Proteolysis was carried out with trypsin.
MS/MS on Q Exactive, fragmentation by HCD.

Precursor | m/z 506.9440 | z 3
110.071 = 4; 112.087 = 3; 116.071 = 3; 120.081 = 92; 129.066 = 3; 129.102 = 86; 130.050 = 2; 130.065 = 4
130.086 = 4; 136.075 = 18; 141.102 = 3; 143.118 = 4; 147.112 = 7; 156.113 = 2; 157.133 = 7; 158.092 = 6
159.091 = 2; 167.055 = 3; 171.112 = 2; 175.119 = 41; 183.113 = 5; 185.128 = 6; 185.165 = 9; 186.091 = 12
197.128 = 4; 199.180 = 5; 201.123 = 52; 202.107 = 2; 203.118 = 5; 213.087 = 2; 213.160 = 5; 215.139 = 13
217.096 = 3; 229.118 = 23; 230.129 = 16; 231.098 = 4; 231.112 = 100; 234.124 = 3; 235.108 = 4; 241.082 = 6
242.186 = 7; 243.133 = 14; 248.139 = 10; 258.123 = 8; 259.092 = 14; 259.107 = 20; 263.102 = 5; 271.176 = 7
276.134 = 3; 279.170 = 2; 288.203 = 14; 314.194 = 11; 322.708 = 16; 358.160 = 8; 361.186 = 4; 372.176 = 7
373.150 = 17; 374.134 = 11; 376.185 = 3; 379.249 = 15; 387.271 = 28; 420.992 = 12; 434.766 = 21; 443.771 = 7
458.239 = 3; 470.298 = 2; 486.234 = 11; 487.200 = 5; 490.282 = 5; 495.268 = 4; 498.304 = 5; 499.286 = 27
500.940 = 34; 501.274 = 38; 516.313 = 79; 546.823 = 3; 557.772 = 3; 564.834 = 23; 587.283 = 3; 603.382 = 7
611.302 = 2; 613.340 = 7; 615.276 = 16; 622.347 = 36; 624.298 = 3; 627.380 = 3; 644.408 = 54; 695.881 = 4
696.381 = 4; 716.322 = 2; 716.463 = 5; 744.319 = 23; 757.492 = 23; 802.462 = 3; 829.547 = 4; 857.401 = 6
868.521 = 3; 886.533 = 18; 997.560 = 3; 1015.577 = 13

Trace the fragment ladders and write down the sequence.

With m/z 506.9440 and charge 3+, the precursor has a neutral mass of 1517.810 Da.

Reading the y ions from the C-terminus, with water plus a proton (19.018) as the start:
y1 175.119: +156.101 = R
y2 288.203: +113.084 = L/I
y3 387.271: +99.068 = V
y4 516.313: +129.042 = E
y5 644.408: +128.095 = K
y6 757.492: +113.084 = L/I
y7 886.533: +129.041 = E
y8 1015.577: +129.044 = E
Delta (MH+ - last y): 503.24 = residues left unassigned

Together the steps give [503.24 Da]EELKEVLR, with each open stretch written as its mass. Read L as L or I.

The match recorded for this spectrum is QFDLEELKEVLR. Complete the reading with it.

- QFDL: calculated 503.238, observed 503.24
Whole peptide: calculated 1517.809 Da, measured 1517.810.

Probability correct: 99%
Ions assigned: 112.09 = imm R-NH3; 120.08 = imm F; 158.09 = y1-NH3; 175.12 = y1; 185.17 = internal VL-CO; 201.12 = internal DL-CO; 213.16 = internal VL; 215.14 = internal LE-CO; 229.12 = internal DL; 231.10 = internal EE-CO; 235.11 = internal FD-CO; 241.08 = internal EE-H2O; 242.19 = internal LK; 243.13 = internal LE; 248.14 = a2; 258.12 = b2-H2O; 259.09 = internal EE; 259.11 = b2-NH3; 263.10 = internal FD; 271.18 = y2-NH3; 276.13 = b2; 288.20 = y2; 314.19 = y5-NH3²⁺; 322.71 = y5²⁺; 358.16 = internal DLE; 372.18 = internal LEE; 373.15 = b3-H2O; 374.13 = b3-NH3; 376.19 = internal FDL; 379.25 = y6²⁺; 387.27 = y3; 434.77 = y7-H2O²⁺; 443.77 = y7²⁺; 470.30 = internal LKEV; 486.23 = b4-H2O; 487.20 = internal DLEE; 498.30 = y4-H2O; 499.29 = y4-NH3; 500.94 = p-H2O³⁺; 501.27 = p-H2O³⁺ 13C; 516.31 = y4; 557.77 = b9-H2O²⁺; 564.83 = y9²⁺; 613.34 = y10-H2O²⁺; 615.28 = b5-H2O; 622.35 = y10²⁺; 627.38 = y5-NH3; 644.41 = y5; 695.88 = y11²⁺; 696.38 = y11²⁺ 13C; 744.32 = b6-H2O; 757.49 = y6; 857.40 = b7-H2O; 868.52 = y7-H2O; 886.53 = y7; 997.56 = y8-H2O; 1015.58 = y8